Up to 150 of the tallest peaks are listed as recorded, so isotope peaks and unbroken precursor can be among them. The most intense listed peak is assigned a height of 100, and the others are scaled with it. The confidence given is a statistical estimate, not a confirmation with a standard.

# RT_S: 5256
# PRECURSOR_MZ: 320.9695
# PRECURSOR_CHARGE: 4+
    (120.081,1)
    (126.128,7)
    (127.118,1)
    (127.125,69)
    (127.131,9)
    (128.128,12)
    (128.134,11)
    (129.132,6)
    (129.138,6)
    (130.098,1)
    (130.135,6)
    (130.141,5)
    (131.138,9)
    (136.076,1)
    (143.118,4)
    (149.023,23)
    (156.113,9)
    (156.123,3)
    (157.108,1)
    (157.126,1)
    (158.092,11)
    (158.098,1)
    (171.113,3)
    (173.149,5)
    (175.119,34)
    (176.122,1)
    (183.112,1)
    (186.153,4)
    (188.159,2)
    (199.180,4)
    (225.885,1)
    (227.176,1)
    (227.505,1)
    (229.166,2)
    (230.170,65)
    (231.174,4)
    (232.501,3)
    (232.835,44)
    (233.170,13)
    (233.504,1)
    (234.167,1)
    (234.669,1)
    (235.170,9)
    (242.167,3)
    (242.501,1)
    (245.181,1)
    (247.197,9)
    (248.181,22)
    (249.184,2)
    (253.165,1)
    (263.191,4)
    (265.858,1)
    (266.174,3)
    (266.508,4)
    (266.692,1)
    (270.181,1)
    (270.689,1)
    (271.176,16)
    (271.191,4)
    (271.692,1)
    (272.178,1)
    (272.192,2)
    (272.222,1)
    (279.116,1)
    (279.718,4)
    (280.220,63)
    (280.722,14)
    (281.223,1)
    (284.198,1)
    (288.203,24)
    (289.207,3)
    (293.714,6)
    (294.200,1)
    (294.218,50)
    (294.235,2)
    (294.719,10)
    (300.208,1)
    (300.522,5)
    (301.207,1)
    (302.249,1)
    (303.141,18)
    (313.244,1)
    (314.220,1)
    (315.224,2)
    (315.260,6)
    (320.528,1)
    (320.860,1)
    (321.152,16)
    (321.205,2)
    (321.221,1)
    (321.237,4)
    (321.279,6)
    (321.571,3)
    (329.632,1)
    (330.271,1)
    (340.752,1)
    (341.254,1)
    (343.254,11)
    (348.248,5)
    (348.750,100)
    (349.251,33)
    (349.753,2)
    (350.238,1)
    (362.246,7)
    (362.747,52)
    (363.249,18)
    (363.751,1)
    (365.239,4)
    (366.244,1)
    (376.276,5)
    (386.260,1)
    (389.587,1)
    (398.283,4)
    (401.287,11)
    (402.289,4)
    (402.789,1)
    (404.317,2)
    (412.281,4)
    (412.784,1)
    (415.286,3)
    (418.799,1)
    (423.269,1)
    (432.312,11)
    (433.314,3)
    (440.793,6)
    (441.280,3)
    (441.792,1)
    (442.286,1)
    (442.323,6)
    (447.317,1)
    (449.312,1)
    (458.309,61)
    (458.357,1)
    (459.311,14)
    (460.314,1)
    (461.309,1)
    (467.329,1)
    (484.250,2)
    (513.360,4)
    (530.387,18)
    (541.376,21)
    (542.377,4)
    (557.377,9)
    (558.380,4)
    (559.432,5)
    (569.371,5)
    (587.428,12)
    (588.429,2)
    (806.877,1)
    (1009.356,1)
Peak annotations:
| m/z | ion |
|---|---|
| 175.119 | y1 |
| 288.203 | y2 |
| 401.287 | y3 |
| 458.309 | y4 |
| 557.377 | y5 |
| 587.428 | b1 |
| 294.218 | b1 2+ |
| 362.747 | b2 2+ |
| 242.167 | b2 3+ |
| 412.281 | b3 2+ |
| 440.793 | b4 2+ |
| 294.200 | b4 3+ |
| 157.108 | y1-H2O |
| 158.092 | y1-NH3 |
| 271.176 | y2-NH3 |
| 441.280 | y4-NH3 |
| 559.432 | a1 |
| 270.181 | internal-VGL |
| 284.198 | internal-GLL |
| 230.170 | intact tag |
| 126.128 | reporter |
| 127.118 | reporter |
| 127.125 | reporter |
| 127.131 | reporter |
| 128.128 | reporter |
| 128.134 | reporter |
| 129.132 | reporter |
| 129.138 | reporter |
| 130.135 | reporter |
| 130.141 | reporter |
| 131.138 | reporter |
| 176.122 | y1 13C |
| 231.174 | intact tag 13C |
| 242.501 | b2 3+ 13C |
| 272.178 | y2-NH3 13C |
| 289.207 | y2 13C |
| 294.719 | b1 2+ 13C |
| 363.249 | b2 2+ 13C |
| 363.751 | b2 2+ 13C2 |
| 402.289 | y3 13C |
| 412.784 | b3 2+ 13C |
| 442.286 | y4-NH3 13C |
| 459.311 | y4 13C |
| 460.314 | y4 13C2 |
| 558.380 | y5 13C |
| 588.429 | b1 13C |
Candidate sequences: {"[+229.1629]-K[+229.1629]HVGLLR": "99%"}
Modified residues: a TMT 6/10/11-plex tag on the N-terminus and a TMT 6/10/11-plex tag on K1
Precursor error: -0.4 ppm
Cleavages seen: 6 of 6
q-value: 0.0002
Residues the ladder does not order: none

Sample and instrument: Sample species: Homo sapiens. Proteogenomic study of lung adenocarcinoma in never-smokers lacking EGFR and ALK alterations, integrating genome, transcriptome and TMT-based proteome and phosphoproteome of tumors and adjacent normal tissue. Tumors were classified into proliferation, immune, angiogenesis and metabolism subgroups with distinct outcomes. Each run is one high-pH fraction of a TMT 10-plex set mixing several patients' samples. The sample: material: lung tissue; clinical group: never-smoker lung adenocarcinoma without EGFR or ALK alteration; extract: tryptic peptides, high-pH reversed-phase fraction, global proteome; fraction: 1. The proteins were cleaved with trypsin. Setup: Q Exactive, HCD.